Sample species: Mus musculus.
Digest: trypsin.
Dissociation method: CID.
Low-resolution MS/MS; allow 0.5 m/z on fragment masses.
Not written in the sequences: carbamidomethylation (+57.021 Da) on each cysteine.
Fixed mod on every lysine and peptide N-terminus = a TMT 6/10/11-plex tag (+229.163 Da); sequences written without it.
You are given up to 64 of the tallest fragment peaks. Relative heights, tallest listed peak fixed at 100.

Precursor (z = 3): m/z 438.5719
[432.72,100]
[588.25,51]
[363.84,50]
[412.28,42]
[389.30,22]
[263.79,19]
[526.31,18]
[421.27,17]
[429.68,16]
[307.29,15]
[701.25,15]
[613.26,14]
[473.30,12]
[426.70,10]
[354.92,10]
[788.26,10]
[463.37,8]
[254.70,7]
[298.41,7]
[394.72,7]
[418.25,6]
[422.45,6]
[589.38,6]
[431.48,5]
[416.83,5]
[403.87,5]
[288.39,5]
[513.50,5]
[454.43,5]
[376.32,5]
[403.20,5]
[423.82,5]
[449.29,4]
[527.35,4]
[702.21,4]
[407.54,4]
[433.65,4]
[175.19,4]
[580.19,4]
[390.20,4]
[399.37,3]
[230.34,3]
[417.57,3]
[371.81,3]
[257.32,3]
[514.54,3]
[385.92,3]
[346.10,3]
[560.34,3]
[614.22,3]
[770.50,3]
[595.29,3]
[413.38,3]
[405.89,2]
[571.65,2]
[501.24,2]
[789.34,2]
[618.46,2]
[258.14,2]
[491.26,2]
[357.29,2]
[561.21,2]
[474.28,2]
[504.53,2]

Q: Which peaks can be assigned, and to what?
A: 175.19 [y1], 263.79 [y4++], 307.29 [y5++], 354.92 [y6-H2O++], 363.84 [y6++], 389.30 [y3], 390.20 [y3 M+1], 412.28 [y7-H2O++], 421.27 [y7++], 432.72 [p-H2O+++], 463.37 [b6++], 473.30 [b2], 474.28 [b2 M+1], 526.31 [y4], 527.35 [y4 M+1], 560.34 [a3], 588.25 [b3], 589.38 [b3 M+1], 613.26 [y5], 614.22 [y5 M+1], 701.25 [b4], 702.21 [b4 M+1], 788.26 [b5], 789.34 [b5 M+1]

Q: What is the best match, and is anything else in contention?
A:
1. NEDLSHTLR 99%

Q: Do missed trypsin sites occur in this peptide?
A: Missed cleavages: none.

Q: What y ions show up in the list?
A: y1, y3, y4, y5, y6 and y7.